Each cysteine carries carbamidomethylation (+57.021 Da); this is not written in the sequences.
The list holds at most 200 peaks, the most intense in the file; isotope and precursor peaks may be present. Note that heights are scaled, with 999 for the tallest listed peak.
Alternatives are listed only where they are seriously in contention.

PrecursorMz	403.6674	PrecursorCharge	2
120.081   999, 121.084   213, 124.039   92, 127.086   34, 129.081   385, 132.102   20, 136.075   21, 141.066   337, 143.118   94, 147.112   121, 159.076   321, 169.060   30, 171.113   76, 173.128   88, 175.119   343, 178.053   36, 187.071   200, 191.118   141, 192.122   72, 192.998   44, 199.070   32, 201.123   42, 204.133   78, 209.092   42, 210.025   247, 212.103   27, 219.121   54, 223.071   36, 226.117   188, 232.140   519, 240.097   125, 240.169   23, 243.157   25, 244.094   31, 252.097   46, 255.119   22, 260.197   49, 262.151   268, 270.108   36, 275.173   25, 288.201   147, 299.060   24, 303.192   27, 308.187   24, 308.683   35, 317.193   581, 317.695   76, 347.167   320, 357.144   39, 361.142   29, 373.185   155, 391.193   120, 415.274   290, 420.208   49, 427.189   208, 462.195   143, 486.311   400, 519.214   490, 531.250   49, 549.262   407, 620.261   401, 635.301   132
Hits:
1) GETGDDGR (high)
Elemental formula: C29H47N11O16
Monoisotopic mass: 805.3202 Da
Precursor mass error: +0.0 ppm
Labelled peaks:
m/z 175.119: y(1)
m/z 232.140: y(2)
m/z 347.167: y(3)
m/z 462.195: y(4)
m/z 519.214: y(5)
m/z 620.261: y(6)
m/z 187.071: b(2)
m/z 169.060: b(2)-H2O
m/z 270.108: b(3)-H2O
m/z 159.076: a(2)

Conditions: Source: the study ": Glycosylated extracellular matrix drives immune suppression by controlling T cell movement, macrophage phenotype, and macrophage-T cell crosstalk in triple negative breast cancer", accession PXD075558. Sample: Homo sapiens. The proteins had been digested by trypsin. What were the spectra measured on? Q Exactive.